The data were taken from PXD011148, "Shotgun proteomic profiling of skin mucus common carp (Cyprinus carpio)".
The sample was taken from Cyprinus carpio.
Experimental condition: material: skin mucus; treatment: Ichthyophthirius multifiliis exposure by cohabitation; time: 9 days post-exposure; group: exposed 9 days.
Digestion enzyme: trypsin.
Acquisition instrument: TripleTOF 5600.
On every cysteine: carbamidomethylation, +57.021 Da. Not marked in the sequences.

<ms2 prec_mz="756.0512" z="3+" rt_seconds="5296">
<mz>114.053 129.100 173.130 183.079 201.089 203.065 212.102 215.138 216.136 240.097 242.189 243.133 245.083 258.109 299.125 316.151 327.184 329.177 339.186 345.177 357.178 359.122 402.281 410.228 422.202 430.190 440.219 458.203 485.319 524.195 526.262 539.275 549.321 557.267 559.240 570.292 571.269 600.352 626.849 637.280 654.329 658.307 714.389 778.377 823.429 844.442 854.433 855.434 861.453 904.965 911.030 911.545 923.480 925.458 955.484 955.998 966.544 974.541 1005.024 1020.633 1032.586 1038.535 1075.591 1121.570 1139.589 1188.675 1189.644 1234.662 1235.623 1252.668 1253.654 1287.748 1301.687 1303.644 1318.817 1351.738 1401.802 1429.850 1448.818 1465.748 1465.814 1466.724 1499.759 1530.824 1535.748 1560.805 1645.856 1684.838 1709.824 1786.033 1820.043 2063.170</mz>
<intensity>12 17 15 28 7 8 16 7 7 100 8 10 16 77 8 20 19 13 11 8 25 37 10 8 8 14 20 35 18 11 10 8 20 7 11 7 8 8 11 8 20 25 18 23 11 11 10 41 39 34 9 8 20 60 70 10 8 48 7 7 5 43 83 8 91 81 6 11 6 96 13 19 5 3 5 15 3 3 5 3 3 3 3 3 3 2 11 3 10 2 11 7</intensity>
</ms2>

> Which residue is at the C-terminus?
Arginine [R].

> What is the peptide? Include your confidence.
[+42.0106]-ASGVTVDENVLTIFNDM[+15.9949]KVR - 99%

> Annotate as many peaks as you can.
ion	m/z
y3	402.281
y4	549.321
y6	778.377
y7	925.458
y8	1038.535
y9	1139.589
y9++	570.292
y10	1252.668
y10++	626.849
y11	1351.738
y14	1709.824
y14++	855.434
y15++	904.965
y16++	955.484
y17++	1005.024
b1	114.053
b2	201.089
b3	258.109
b4	357.178
y4-CH4SO	485.319
y6-CH4SO	714.389
y7-CH4SO	861.453
y8-CH4SO	974.541
y9-CH4SO	1075.591
y9-H2O	1121.570
y10-CH4SO	1188.675
y10-H2O	1234.662
y10-NH3	1235.623
y11-CH4SO	1287.748
y13-CH4SO	1530.824
y14-CH4SO	1645.856
y14-CH4SO++	823.429
b2-H2O	183.079
b3-H2O	240.097
b5-H2O	440.219
b6-H2O	539.275
int LT	215.138
int TVD	316.151
int SGVT	345.177
int DEN	359.122

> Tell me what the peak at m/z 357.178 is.
m/z 357.178: b4, the first 4 residues (ASGV), charge 1+.

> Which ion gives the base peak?
The ion b3-H2O accounts for m/z 240.097: the first 3 residues (ASG), charge 1+ after loss of water.

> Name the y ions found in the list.
y3, y4, y6, y7, y8, y9, y10, y11, y14, y15, y16 and y17.

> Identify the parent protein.
Cofilin-2-like (cfl1, A0A8C1K3C3), residues 14 to 33 (not unique: other genes encoding it, 1).